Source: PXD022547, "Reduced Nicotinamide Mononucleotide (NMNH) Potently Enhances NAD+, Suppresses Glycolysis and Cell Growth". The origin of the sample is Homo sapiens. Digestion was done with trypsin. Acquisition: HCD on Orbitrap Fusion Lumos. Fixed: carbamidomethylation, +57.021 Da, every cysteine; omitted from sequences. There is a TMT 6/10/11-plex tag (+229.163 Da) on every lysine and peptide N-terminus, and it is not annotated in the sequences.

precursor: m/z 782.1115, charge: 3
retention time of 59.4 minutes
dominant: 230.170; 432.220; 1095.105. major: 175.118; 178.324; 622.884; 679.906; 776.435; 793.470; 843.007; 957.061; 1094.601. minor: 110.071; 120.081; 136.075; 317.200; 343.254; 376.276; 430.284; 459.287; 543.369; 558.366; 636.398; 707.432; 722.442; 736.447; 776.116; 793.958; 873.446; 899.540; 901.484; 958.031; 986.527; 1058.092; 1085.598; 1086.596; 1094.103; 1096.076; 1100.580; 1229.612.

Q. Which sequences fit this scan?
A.
1. SLLSQKENINVLDQER - 99%

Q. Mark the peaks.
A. y1 at 175.12, y3 at 432.22, y7 at 873.45, y8 at 986.53, y9 at 1100.58, y10 at 1229.61, y13++ at 901.48, y14++ at 958.03, b1 at 317.20, b2 at 430.28, b3 at 543.37, b6++ at 558.37, b7++ at 622.88, b8++ at 679.91, b9++ at 736.45, b10++ at 793.47, b11++ at 843.01, b12++ at 899.54, b13++ at 957.06, b15++ at 1085.60, prec-H2O+++ at 776.12, prec-NH3+++ at 776.44, intact tag at 230.17